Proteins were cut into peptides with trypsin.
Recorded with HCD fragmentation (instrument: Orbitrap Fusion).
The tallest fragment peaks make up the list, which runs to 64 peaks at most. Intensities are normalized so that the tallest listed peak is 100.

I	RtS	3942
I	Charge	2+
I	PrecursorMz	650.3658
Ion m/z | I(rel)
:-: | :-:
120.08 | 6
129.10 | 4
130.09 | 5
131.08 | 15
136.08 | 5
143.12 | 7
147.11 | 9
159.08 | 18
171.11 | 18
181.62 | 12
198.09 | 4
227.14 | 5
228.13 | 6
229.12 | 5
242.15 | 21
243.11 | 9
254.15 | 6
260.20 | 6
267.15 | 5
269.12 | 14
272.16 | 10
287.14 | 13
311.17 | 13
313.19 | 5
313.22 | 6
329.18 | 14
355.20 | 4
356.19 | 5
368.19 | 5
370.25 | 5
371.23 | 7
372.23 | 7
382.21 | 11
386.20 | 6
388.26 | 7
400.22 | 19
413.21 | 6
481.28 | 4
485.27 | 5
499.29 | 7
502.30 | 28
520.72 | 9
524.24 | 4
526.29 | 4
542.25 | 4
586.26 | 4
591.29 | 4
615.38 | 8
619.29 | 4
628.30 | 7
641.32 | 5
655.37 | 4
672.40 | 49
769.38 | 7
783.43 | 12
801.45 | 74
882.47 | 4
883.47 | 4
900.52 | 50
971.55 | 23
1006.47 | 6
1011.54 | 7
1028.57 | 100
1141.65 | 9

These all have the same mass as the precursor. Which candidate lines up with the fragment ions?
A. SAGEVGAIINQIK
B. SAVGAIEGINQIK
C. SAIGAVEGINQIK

It's C: SAIGAVEGINQIK. The b and y ion matches total 7 for A, 11 for B and 16 for C.

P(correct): 99%
Marked peaks:
y1 147.11
y2 260.20
y3 388.26
y4 502.30
y5 615.38
y6 672.40
y7 801.45
y8 900.52
y9 971.55
y10 1028.57
y11 1141.65
b2 159.08
b3 272.16
b4 329.18
b5 400.22
b6 499.29
y1-H2O 129.10
y1-NH3 130.09
y3-H2O 370.25
y3-NH3 371.23
y4-NH3 485.27
y6-NH3 655.37
y7-H2O 783.43
y10-NH3 1011.54
b3-H2O 254.15
b4-H2O 311.17
b5-H2O 382.21
b6-H2O 481.28
a2 131.08
a5 372.23
int. IG-CO 143.12
int. IG 171.11
int. IN 228.13
int. VE 229.12
int. QI 242.15
int. NQ 243.11
int. AIGA 313.19
int. INQ 356.19
int. GINQ 413.21